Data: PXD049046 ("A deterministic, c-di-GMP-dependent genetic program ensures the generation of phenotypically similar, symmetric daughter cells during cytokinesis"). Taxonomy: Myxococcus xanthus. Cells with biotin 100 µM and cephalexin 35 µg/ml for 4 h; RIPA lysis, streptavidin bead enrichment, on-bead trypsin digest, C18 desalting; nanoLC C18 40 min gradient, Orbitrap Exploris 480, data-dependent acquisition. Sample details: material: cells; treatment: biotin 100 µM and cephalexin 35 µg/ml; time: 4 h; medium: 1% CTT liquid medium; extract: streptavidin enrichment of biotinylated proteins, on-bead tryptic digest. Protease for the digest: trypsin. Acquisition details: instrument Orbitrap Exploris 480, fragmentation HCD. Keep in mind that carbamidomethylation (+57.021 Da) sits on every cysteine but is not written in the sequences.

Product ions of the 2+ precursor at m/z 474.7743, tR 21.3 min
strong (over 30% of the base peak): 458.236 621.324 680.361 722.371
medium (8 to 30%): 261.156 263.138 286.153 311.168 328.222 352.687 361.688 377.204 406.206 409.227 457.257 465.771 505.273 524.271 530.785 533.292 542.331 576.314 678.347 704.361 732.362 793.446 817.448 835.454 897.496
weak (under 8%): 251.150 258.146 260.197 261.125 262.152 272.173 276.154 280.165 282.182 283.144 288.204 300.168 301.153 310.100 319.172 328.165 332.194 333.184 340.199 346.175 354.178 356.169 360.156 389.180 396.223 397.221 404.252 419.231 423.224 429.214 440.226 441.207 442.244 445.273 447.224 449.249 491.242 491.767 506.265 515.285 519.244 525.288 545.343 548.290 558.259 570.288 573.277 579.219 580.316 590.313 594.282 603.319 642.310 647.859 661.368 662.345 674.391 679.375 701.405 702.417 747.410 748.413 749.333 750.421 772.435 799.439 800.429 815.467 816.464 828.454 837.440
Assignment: LLTPFTEK, very high, 99%
Modified residues: none; Chemical formula: C45H73N9O13; Theoretical neutral mass: 947.5328 Da; Mass error: +1.3 ppm; Backbone bonds with an ion: 6 of 7; Observed mass: 947.534 Da
Assignments:
ion	m/z
y2-H2O	258.146
y2	276.154
y5^2+	311.168
internal-TPF-H2O	328.165
b3	328.222
internal-TPF	346.175
y6-H2O^2+	352.687
y6^2+	361.688
y3	377.204
y7-H2O^2+	409.227
internal-TPFT	447.224
parent-H2O^2+	465.771
y4-H2O	506.265
y4	524.271
y5-H2O	603.319
y5	621.324
y6-H2O	704.361
y6	722.371
y7-H2O	817.448
y7	835.454
Another precursor seems to contribute: VYVYFAHPIANK (3+), giving y2 261.156, b2 263.138, y3 332.194, y4 445.273, y5 542.331, y7 750.421, y8 897.496